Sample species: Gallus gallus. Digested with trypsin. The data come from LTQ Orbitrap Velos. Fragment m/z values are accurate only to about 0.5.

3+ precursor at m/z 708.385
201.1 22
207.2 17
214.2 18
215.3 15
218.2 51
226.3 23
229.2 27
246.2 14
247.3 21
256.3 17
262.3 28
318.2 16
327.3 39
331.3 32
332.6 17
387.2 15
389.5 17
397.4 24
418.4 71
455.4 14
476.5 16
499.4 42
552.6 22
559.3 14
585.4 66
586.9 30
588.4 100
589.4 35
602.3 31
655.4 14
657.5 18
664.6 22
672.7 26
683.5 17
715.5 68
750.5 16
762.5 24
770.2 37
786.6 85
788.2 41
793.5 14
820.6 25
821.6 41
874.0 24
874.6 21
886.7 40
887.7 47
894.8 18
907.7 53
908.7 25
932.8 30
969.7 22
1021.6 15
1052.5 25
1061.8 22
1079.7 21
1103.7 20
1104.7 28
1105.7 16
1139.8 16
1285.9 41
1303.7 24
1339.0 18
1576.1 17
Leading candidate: NVLQFLATTDLSMTGISLAK, secure
Mods: none
Calculated mass: 2122.1344 Da
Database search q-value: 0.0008
Source protein: Nucleolar protein 6 (NOL6, A0A8V0Y6V2)
Residues: 455-474
Species: Gallus gallus
Observed mass: 2122.133 Da
Residues the ladder does not order: N1-V2, T9-D10, M13-T14, G15-I16, A19-K20
Identified fragments:
214.2	b(2)
218.2	y(2)
327.3	b(3)
331.3	y(3)
418.4	y(4)
455.4	b(4)
552.6	b(10)++
585.4	b(5)-NH3
588.4	y(6)
589.4	y(6) iso1
602.3	b(5)
715.5	b(6)
786.6	b(7)
788.2	b(15)-H2O++
820.6	y(8)
887.7	b(8)
907.7	y(9)
908.7	y(9) iso1
1103.7	b(10)
1303.7	b(12)